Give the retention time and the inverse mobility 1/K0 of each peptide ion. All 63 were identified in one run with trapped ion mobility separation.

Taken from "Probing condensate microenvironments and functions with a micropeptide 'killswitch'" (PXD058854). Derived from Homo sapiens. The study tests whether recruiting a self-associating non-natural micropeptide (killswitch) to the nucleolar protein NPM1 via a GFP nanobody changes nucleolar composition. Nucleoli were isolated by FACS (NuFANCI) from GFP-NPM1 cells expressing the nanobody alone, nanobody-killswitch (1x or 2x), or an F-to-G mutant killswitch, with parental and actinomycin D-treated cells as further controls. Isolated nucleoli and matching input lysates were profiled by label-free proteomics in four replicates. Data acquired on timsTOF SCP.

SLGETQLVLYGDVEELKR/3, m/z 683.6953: 43.8 min, 1/K0 0.947
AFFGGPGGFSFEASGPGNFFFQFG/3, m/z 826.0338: 64.2 min, 1/K0 0.949
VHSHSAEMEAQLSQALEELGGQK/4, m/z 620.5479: 45.1 min, 1/K0 0.881
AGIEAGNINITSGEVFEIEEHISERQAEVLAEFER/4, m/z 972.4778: 60.5 min, 1/K0 1.067
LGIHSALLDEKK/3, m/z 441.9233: 25.1 min, 1/K0 0.745
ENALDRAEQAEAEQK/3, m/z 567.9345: 16.8 min, 1/K0 0.825
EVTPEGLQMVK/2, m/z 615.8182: 31.1 min, 1/K0 0.920
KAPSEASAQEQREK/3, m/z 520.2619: 10.6 min, 1/K0 0.816
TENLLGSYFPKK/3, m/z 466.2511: 36.3 min, 1/K0 0.771
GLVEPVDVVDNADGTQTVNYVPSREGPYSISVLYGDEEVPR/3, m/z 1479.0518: 51.5 min, 1/K0 1.244
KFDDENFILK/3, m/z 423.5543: 34.0 min, 1/K0 0.720
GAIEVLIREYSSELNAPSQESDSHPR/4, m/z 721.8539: 49.0 min, 1/K0 0.951
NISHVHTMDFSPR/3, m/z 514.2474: 22.4 min, 1/K0 0.837
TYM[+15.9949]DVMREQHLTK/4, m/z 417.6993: 27.3 min, 1/K0 0.731
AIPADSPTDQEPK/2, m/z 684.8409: 17.0 min, 1/K0 0.956
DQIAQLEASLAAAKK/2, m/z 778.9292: 39.9 min, 1/K0 1.097
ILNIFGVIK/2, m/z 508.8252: 52.9 min, 1/K0 0.829
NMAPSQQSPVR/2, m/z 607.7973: 15.6 min, 1/K0 0.895
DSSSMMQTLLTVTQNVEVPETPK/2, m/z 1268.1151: 59.5 min, 1/K0 1.306
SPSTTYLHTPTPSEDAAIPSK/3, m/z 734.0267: 29.8 min, 1/K0 0.904
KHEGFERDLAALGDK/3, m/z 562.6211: 24.8 min, 1/K0 0.858
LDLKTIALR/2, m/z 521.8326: 30.6 min, 1/K0 0.884
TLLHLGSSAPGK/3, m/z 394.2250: 25.1 min, 1/K0 0.743
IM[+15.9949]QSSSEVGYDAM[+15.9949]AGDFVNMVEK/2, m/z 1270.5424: 50.1 min, 1/K0 1.323
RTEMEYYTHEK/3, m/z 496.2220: 14.4 min, 1/K0 0.787
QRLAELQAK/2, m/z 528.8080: 15.6 min, 1/K0 0.877
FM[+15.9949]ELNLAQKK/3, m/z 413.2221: 30.5 min, 1/K0 0.731
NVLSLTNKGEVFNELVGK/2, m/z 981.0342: 44.6 min, 1/K0 1.189
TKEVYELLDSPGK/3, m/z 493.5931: 31.3 min, 1/K0 0.797
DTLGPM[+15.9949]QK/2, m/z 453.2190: 12.3 min, 1/K0 0.796
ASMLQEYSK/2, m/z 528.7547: 22.5 min, 1/K0 0.852
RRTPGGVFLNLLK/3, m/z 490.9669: 39.7 min, 1/K0 0.806
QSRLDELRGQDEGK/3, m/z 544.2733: 15.4 min, 1/K0 0.842
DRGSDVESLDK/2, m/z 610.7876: 14.3 min, 1/K0 0.900
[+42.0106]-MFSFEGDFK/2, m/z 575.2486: 54.3 min, 1/K0 0.885
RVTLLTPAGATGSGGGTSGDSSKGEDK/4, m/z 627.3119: 22.4 min, 1/K0 0.932
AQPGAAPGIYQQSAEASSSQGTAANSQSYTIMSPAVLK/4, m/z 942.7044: 42.9 min, 1/K0 1.124
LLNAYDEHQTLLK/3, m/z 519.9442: 30.9 min, 1/K0 0.832
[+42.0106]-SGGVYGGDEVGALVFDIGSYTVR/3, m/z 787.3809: 63.0 min, 1/K0 1.074
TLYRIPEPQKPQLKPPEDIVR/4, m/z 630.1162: 35.8 min, 1/K0 0.946
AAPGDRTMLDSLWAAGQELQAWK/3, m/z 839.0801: 59.1 min, 1/K0 1.069
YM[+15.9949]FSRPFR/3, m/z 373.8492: 28.7 min, 1/K0 0.718
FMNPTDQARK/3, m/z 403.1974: 16.4 min, 1/K0 0.719
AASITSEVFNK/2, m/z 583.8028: 30.2 min, 1/K0 0.889
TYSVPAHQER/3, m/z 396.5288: 13.0 min, 1/K0 0.771
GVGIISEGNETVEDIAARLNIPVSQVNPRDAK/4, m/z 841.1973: 54.8 min, 1/K0 1.082
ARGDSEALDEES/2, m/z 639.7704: 13.3 min, 1/K0 0.913
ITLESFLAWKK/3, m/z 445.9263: 48.3 min, 1/K0 0.748
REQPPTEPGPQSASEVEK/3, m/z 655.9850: 17.1 min, 1/K0 0.848
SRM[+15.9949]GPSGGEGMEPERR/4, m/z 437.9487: 13.4 min, 1/K0 0.762
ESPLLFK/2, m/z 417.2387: 32.6 min, 1/K0 0.766
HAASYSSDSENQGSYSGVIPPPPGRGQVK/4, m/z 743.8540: 25.9 min, 1/K0 0.969
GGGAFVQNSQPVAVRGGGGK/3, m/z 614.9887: 20.7 min, 1/K0 0.911
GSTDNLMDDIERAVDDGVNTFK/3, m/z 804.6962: 61.8 min, 1/K0 1.033
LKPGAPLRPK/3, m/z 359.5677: 13.9 min, 1/K0 0.719
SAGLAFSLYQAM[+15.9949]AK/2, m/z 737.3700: 49.3 min, 1/K0 1.068
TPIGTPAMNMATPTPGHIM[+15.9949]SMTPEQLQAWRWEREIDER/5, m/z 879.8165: 47.2 min, 1/K0 1.042
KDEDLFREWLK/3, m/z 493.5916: 40.8 min, 1/K0 0.787
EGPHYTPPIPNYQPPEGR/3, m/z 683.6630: 32.0 min, 1/K0 0.890
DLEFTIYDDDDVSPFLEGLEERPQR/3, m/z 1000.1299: 57.5 min, 1/K0 1.029
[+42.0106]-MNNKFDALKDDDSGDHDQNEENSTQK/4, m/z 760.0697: 24.4 min, 1/K0 0.914
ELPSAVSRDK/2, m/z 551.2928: 14.6 min, 1/K0 0.892
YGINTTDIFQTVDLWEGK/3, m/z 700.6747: 59.8 min, 1/K0 0.925